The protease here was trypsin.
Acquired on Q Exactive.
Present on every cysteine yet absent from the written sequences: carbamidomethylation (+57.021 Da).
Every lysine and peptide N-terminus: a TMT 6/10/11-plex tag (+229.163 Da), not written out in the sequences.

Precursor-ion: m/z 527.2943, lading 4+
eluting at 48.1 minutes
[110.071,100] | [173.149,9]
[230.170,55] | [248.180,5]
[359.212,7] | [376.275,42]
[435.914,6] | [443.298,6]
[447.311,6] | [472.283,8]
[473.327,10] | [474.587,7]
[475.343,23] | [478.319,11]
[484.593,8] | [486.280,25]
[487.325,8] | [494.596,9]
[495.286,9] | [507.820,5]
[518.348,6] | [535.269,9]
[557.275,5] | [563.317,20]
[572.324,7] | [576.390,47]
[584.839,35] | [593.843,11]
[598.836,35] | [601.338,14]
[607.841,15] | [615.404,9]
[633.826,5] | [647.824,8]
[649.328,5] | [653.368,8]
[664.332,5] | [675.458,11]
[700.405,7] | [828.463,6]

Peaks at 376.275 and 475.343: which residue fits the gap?
For a gap of 99.068, the match is valine (V), with residue mass 99.068.

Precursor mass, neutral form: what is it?
The calculation (m/z − 1.00728) × 4 returns 2105.148 Da.

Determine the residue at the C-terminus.
K = lysine.

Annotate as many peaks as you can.
m/z 376.275: y1 +K
m/z 475.343: y2 +V
m/z 576.390: y3 +T
m/z 675.458: y4 +V
m/z 359.212: b1 +E
m/z 535.269: b5 2+
m/z 647.824: b8 2+ +PGA
m/z 557.275: b3-H3PO4
m/z 486.280: b5-H3PO4 2+
m/z 563.317: b7-H3PO4 2+
m/z 598.836: b8-H3PO4 2+
m/z 110.071: H immonium
m/z 230.170: tag ion

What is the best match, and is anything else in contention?
EES[+79.9663]GKPGAHVTVK
Conf.: high, 99%
Runners-up: none in contention